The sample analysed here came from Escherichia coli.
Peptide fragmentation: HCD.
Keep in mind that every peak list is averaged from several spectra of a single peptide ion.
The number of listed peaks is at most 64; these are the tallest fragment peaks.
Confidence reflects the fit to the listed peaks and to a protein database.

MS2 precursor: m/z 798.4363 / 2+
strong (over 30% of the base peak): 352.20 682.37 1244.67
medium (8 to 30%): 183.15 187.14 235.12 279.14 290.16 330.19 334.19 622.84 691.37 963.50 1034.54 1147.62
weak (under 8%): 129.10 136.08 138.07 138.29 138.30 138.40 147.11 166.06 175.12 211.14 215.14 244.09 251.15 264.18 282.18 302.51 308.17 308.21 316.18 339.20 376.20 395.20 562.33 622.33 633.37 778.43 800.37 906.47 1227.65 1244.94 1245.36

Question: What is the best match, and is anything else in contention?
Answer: TIHPLAGQGVNLGYR
Confidence: 99%

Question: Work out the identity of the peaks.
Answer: 1244.67 = y12, 352.20 = b3, 1034.54 = y10, 334.19 = b3-H2O, 963.50 = y9, 235.12 = internal HP, 1147.62 = y11, 622.84 = y12 2+, 691.37 = y13 2+, 187.14 = a2, 183.15 = internal PL-CO, 175.12 = y1, 778.43 = y7, 136.08 = imm. Y, 1227.65 = y12-NH3, 211.14 = internal PL, 251.15 = internal IH, 906.47 = y8, 339.20 = internal PLAG, 622.33 = y5, 395.20 = y3, 282.18 = internal PLA, 562.33 = b5, 215.14 = b2, 633.37 = b6

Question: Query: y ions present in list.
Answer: y1, y3, y5, y7, y8, y9, y10, y11, y12 and y13.